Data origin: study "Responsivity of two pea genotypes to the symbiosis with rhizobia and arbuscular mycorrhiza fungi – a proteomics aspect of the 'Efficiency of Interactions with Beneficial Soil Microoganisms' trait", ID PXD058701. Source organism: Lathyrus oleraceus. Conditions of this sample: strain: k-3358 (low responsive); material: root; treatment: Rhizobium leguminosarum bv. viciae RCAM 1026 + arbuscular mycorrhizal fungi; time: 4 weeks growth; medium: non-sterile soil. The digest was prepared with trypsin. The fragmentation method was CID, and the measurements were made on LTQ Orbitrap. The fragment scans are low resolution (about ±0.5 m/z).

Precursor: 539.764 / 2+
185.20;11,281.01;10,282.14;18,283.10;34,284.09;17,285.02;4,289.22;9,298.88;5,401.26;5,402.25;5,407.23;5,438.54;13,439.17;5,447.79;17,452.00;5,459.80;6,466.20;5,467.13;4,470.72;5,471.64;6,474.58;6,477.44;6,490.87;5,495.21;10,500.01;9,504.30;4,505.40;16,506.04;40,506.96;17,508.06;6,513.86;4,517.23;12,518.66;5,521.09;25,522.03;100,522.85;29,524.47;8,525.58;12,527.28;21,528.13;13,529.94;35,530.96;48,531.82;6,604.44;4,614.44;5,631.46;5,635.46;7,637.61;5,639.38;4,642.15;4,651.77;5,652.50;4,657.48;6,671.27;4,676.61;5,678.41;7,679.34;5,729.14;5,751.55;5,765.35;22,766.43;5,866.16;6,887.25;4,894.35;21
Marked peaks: 289.22 y2 +NR | 402.25 y3 +L | 678.41 y5 +EM[Oxidation] | 765.35 y6 +S | 894.35 y7 +E | 447.79 y7^2+ | 185.20 b2 +AL | 401.26 b4 +ES | 530.96 precursor-H2O^2+ | 766.43 y6 M+1
Match: ALESEM[Oxidation]LNR - very high, 99%
Modified residues: oxidation on M6 | Molecular formula: C43H75N13O17S | Calculated monoisotopic mass: 1077.5125 Da | Backbone bonds with an ion: 5 of 8 | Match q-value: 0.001 | Measured neutral mass: 1077.513 Da | Order not shown by the fragments: A1-L2, E5-M6, N8-R9